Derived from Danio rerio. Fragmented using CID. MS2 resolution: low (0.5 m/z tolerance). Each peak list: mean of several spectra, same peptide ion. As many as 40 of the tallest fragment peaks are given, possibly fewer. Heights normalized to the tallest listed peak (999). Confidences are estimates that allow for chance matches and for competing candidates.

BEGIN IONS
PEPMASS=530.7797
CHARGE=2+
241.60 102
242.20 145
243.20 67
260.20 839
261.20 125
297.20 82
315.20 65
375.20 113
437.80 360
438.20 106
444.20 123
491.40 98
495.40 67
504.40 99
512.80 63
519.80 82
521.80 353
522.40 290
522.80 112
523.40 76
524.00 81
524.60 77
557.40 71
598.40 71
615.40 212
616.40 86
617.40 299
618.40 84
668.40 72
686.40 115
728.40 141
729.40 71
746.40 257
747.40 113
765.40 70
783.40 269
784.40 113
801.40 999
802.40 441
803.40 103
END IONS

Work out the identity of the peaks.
{"y2 +LK": 260.20, "y3 +D": 375.20, "y4 +E": 504.40, "y5 +I": 617.40, "y6 +E": 746.40, "y7^2+ +K": 437.80, "y8^2+ +D": 495.40, "b3 +ADK": 315.20, "b4 +E": 444.20, "b5 +I": 557.40, "b6 +E": 686.40, "b7 +D": 801.40, "y2-H2O": 242.20, "y6-H2O": 728.40, "b3-H2O": 297.20, "b6-H2O": 668.40, "b7-H2O": 783.40, "prec-H2O^2+": 521.80, "y5 iso1": 618.40, "y6 iso1": 747.40, "b7 iso1": 802.40}

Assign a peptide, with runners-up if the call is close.
ADKEIEDLK (confidence 99%)

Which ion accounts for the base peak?
m/z 801.40 corresponds to b7, i.e. the first 7 residues (ADKEIED), charge 1+.

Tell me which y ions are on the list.
y2, y3, y4, y5, y6, y7 and y8.

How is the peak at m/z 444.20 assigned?
Ion: b4. m/z: 444.20. Corresponds to the first 4 residues (ADKE), charge 1+.

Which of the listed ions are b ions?
b3, b4, b5, b6 and b7.